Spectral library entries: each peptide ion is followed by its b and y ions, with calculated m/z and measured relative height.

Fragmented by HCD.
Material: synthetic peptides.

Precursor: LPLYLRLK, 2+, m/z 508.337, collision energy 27
<pre>
(147.113 2%) y1+
(211.144 15%) b2+
(324.228 3%) b3+
(403.268 5%) y6++
(416.298 3%) y3+
(451.795 100%) y7++
(487.292 2%) b4+
(529.382 8%) y4+
(692.445 20%) y5+
(756.477 1%) b6+
(805.529 24%) y6+
(902.582 9%) y7+
</pre>

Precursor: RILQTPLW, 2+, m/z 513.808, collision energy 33
<pre>
(205.097 52%) y1+
(256.171 5%) b4++
(270.192 4%) b2+
(306.695 7%) b5++
(318.181 9%) y2+
(383.277 11%) b3+
(415.234 18%) y3+
(511.335 30%) b4+
(516.282 5%) y4+
(612.383 91%) b5+
(709.436 3%) b6+
(822.520 100%) b7+
</pre>

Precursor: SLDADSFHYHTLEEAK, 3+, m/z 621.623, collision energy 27
<pre>
(147.113 2%) y1+
(201.123 19%) b2+
(218.150 6%) y2+
(316.150 8%) b3+
(347.193 2%) y3+
(476.235 2%) y4+
(564.278 4%) y9++
(589.319 1%) y5+
(637.812 2%) y10++
(681.328 10%) y11++
(690.367 3%) y6+
(738.841 12%) y12++
(774.360 21%) y13++
(823.360 10%) b14++
(827.426 4%) y7+
(831.873 100%) y14++
(888.415 2%) y15++
(990.489 4%) y8+
(1127.548 3%) y9+
</pre>

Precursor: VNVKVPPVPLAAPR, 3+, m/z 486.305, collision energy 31
<pre>
(175.119 4%) y1+
(214.119 12%) b2+
(272.172 3%) y2+
(312.695 61%) y6++
(319.205 29%) b6++
(343.209 7%) y3+
(367.732 15%) b7++
(414.246 58%) y4+
(441.282 7%) b4+
(459.282 3%) y9++
(522.334 6%) b10++
(527.330 33%) y5+
(540.350 26%) b5+
(624.383 100%) y6+
(637.403 32%) b6+
(723.451 2%) y7+
(734.456 7%) b7+
(833.524 23%) b8+
(917.557 2%) y9+
</pre>

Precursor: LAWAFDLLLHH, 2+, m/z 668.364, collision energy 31
<pre>
(156.077 55%) y1+
(185.128 26%) b2+
(293.136 39%) y2+
(371.208 51%) b3+
(406.220 26%) y3+
(442.245 33%) b4+
(447.745 7%) y7++
(483.264 9%) y8++
(519.304 21%) y4+
(576.303 45%) y9++
(611.822 12%) y10++
(632.388 24%) y5+
(704.340 4%) b6+
(747.415 50%) y6+
(817.424 4%) b7+
(894.483 100%) y7+
(965.520 89%) y8+
(1151.600 25%) y9+
(1180.651 4%) b10+
(1222.637 8%) y10+
</pre>

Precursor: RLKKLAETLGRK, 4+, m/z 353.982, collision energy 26
<pre>
(147.113 8%) y1+
(180.621 2%) y3++
(237.163 9%) y4++
(263.695 30%) b4++
(270.192 13%) b2+
(280.520 2%) b7+++
(287.687 16%) y5++
(296.515 1%) y8+++
(303.214 1%) y2+
(314.203 4%) b8+++
(320.237 18%) b5++
(339.213 8%) y9+++
(352.208 9%) y6++
(355.755 7%) b6++
(360.235 100%) y3+
(387.727 36%) y7++
(398.287 38%) b3+
(420.277 20%) b7++
(422.938 4%) b11+++
(444.269 36%) y8++
(470.801 52%) b8++
(473.319 33%) y4+
(508.317 10%) y9++
(526.382 13%) b4+
(574.367 26%) y5+
(639.466 2%) b5+
(703.410 17%) y6+
(710.504 2%) b6+
(774.447 13%) y7+
(887.531 2%) y8+
</pre>